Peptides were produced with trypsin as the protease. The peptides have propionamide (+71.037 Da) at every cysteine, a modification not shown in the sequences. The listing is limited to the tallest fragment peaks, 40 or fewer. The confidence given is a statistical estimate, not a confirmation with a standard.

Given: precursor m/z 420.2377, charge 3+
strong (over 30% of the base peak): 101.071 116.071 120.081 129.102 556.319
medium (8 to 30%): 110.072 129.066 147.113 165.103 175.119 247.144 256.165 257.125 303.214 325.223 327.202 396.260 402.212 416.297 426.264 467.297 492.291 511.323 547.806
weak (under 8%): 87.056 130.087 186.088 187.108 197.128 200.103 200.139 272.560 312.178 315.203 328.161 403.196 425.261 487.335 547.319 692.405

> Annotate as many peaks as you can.
ion	m/z
y1	175.12
y2	303.21
y3	416.30
y4	487.34
y8^2	492.29
y9^2	556.32
y3-NH3^2	200.14
y9-H2O^2	547.32
y9-NH3^2	547.81
immonium N	87.06
immonium Q	101.07
immonium F	120.08

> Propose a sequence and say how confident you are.
* FQRPENALKR	99%